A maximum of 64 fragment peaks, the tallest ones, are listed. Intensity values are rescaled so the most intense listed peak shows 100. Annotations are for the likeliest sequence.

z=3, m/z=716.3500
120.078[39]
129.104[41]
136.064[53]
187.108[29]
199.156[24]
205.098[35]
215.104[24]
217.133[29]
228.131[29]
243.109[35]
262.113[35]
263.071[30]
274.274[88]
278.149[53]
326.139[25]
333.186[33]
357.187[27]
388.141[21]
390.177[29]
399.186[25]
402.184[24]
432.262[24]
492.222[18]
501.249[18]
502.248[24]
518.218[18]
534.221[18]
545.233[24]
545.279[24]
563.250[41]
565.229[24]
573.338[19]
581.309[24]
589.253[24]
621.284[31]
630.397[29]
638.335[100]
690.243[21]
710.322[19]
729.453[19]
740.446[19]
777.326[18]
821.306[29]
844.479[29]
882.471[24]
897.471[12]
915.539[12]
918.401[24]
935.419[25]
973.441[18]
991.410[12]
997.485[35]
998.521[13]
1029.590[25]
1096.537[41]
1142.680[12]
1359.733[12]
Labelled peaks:
y2 +MK 278.149
y5 +FGV 581.309
y6 +G 638.335
y8 +ML 882.471
y9 +D 997.485
y10 +V 1096.537
b3 +GAN 243.109
b4 +F 390.177
b8-H2O 821.306
Peptide call: GANFGYDNLVVDMLGFGVMK (confidence 90%)
Formula: C97H147N23O28S2
Precursor error: +2.5 ppm
Explained intensity: 23%
Bond coverage: 8 of 19
Protein match: 2-dehydro-3-deoxyphosphooctonate aldolase (kdsA, A6TAN5)
Location: 169-188
Protein's organism: Klebsiella pneumoniae

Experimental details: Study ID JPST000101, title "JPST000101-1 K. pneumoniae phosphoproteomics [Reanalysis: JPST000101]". The sample comes from Klebsiella pneumoniae. Phosphoproteomics of bacteria using a phosphopeptide enrichment protocol designed to identify over 1000 phosphopeptides from a single bacterial sample, used to define serine/threonine phosphorylation motifs. Experimental condition: extract: phosphopeptide enrichment. Proteolysis was carried out with trypsin. Acquired on TripleTOF 5600.